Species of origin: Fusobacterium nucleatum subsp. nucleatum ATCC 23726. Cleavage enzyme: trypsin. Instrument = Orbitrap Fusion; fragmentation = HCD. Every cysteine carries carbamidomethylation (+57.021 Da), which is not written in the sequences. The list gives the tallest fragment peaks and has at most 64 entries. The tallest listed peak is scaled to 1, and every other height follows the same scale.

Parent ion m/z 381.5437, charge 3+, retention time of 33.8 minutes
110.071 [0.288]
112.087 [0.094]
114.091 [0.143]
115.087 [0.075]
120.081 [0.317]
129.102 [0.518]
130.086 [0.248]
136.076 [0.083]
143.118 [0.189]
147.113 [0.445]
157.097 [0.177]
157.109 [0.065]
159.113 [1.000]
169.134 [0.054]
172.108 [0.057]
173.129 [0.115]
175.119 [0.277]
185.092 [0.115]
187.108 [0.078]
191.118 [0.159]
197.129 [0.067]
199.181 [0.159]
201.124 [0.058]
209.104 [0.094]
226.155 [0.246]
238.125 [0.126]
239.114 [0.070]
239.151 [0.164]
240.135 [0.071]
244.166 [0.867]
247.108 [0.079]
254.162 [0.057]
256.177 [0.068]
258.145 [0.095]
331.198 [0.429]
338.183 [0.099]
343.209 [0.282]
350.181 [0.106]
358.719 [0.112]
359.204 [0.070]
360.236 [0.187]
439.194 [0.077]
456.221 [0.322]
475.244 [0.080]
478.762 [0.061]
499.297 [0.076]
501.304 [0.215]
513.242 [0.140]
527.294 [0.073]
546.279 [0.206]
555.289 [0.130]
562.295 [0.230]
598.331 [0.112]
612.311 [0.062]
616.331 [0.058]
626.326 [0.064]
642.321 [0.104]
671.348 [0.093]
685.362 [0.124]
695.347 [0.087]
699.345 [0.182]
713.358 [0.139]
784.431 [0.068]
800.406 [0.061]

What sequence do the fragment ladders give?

At charge 3+, a precursor m/z of 381.5437 gives a neutral mass of 1141.609 Da.

y ladder (C-terminus first), start = water + proton (19.018):
y1 147.113: +128.095 = K
y2 244.166: +97.053 = P
y3 331.198: +87.032 = S
y5 501.304: +170.106 = tentatively A + V, or G + L/I, order unknown
y6 616.331: +115.027 = tentatively D
Step from the final y ion to the whole peptide (MH+): 526.29 = an unresolved gap

b series | from N-terminus | start H+ (1.007):
b2 187.108: +186.101 = tentatively S + V, order unknown
b3 343.209: +156.101 = R
b5 527.294: +184.085 = tentatively P + S, order unknown
b6 642.321: +115.027 = tentatively D
b7 699.345: +57.024 = G

From b 699.345, y 331.198 and the neutral mass: 113.08 = L/I

These steps get as far as <186.101>R<184.085><115.027>GLSPK, leaving the gaps open. Any L could be I.

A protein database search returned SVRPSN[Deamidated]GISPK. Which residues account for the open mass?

- SV: calculated 186.100, observed 186.101
- PS: calculated 184.085, observed 184.085
- N[Deamidated]: calculated 115.027, observed 115.027
The peptide's calculated mass is 1141.609 Da.

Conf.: 99%
Identified fragments: a2+ 159.113, y2+ 244.166, y1-H2O+ 129.102, y1+ 147.113, y3+ 331.198, internal-RPSN[Deamidated] 456.221, b3+ 343.209, y1-NH3+ 130.086, y2-H2O+ 226.155, y5+ 501.304, b7+ 699.345, y3-H2O++ 157.097, internal-PS 185.092, internal-IS-CO 173.129, b6+ 642.321, internal-GIS 258.145, imm(R-NH3) 112.087, a7+ 671.348, b2+ 187.108, a5+ 499.297, b5+ 527.294, internal-GIS-H2O 240.135, internal-VR 256.177, y9++ 478.762, internal-IS 201.124, y6+ 616.331, b3++ 172.108, internal-RP 254.162